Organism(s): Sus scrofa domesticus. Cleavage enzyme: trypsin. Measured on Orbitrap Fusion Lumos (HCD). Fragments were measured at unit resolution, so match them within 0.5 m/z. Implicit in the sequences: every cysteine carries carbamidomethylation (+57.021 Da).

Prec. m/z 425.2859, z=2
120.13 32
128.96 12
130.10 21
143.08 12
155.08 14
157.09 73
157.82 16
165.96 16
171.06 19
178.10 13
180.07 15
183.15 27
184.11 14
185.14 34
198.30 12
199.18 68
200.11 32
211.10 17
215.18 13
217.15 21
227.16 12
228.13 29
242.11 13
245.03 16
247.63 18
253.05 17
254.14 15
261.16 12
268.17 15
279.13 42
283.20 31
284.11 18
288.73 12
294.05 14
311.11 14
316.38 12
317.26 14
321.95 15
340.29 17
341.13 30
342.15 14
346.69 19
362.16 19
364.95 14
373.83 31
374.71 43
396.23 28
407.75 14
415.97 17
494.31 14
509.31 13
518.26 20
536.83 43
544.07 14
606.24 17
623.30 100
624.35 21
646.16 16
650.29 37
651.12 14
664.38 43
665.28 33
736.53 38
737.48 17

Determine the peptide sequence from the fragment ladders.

Since the precursor at m/z 425.2859 has charge 2+, its neutral mass is 848.557 Da.

y ladder from the C-terminus, baseline water + proton = 19.018:
y ion 155.08: +136.06 = an unresolved gap
y ion 283.20: +128.12 = K/Q
y ion 396.23: +113.03 = L/I
y ion 509.31: +113.08 = L/I
y ion 623.30: +113.99 = N
y ion 736.53: +113.23 = L/I
Delta (MH+ - last y): 113.03 = L/I

For the b series, read from the N-terminus and start from a proton (1.007):
b2 227.16: +226.15 = a gap that may be E + P, or L/I + L/I (this step gives no order)
b3 341.13: +113.97 = N

That gives LLNLL(K/Q)<136.06>; these steps do not settle the rest. I and L are not distinguished.

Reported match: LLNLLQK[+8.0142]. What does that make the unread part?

K[+8.0142] weighs 136.109, for the gap of 136.06.
The whole peptide comes to 848.557 Da, against 848.557 measured.

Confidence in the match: firm
What each peak is: 155.08 [y1 +K[+8.0142]], 283.20 [y2 +Q], 396.23 [y3 +L], 509.31 [y4 +L], 623.30 [y5 +N], 736.53 [y6 +L], 227.16 [b2 +LL], 341.13 [b3 +N], 199.18 [a2], 624.35 [y5 isotope], 737.48 [y6 isotope]